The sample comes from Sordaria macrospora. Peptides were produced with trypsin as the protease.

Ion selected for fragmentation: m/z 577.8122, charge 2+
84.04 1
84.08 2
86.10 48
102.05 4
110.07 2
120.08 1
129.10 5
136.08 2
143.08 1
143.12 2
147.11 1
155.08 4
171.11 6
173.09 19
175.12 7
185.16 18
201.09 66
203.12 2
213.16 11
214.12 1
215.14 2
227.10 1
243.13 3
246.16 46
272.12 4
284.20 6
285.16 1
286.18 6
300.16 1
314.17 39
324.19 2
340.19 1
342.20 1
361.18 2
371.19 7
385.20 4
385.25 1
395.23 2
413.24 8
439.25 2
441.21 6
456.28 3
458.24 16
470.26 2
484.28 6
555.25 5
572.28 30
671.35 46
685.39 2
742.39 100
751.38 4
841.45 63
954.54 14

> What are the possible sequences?
AEIVAVNPDAR
Probability: 0.99
Other contenders: none

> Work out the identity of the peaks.
- 84.04: E-H2O immonium
- 86.10: L/I immonium
- 102.05: E immonium
- 143.12: int. VA-CO
- 171.11: int. VA
- 173.09: a2
- 175.12: y1
- 185.16: int. IV-CO
- 201.09: b2
- 213.16: int. IV
- 214.12: int. VN
- 215.14: int. EI-CO
- 243.13: int. EI
- 246.16: y2
- 284.20: int. IVA
- 285.16: int. AVN
- 286.18: a3
- 314.17: b3
- 324.19: int. EIV-H2O
- 342.20: int. EIV
- 361.18: y3
- 395.23: b4-H2O
- 413.24: b4
- 441.21: y4-NH3
- 456.28: a5
- 458.24: y4
- 484.28: b5
- 555.25: y5-NH3
- 572.28: y5
- 671.35: y6
- 742.39: y7
- 841.45: y8
- 954.54: y9

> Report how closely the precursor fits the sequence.
Taking 577.8118 as the calculated m/z, the error equals +0.6 ppm.

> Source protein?
Alpha-mannosidase (SMACR_00353, A0A8S8ZHH8), residues 200 to 210.

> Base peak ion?
m/z: 742.39 | Ion: y7 | Description: the last 7 residues (AVNPDAR), charge 1+